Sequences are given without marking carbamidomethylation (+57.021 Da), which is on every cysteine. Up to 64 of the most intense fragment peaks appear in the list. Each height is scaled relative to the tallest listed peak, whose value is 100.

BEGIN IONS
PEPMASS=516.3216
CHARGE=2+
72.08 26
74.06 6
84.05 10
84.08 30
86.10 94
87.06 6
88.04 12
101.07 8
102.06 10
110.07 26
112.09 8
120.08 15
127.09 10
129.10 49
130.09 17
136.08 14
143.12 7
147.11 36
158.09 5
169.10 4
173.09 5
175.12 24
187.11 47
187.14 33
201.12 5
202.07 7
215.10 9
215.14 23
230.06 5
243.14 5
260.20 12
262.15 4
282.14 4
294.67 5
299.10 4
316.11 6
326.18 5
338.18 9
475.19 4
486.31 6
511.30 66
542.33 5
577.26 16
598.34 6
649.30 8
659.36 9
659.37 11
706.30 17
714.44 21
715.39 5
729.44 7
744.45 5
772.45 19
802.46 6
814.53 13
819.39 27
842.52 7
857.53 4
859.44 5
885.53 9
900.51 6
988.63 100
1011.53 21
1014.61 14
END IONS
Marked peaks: y1 = 147.11; y2 = 260.20; b4²⁺ = 294.67; b5 = 659.36; b6 = 772.45; b7 = 885.53; y1-H2O = 129.10; y1-NH3 = 130.09; a6 = 744.45; K-NH3 immonium = 84.08; L/I immonium = 86.10; R-NH3 immonium = 112.09; Y immonium = 136.08
Candidates, best first:
* RYPK[Carbamyl]ALLK [55%]

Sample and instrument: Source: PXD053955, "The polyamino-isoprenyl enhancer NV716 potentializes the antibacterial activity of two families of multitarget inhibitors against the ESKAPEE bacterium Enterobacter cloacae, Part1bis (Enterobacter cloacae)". Derived from Enterobacter cloacae. Experimental condition: strain: ATCC 23355; material: cell lysate; extract: streptavidin enrichment of click-labelled proteins. For digestion, trypsin was used. Source instrument: Q Exactive Plus. Where isotope peaks gave a fragment's charge, it was converted to its singly charged m/z.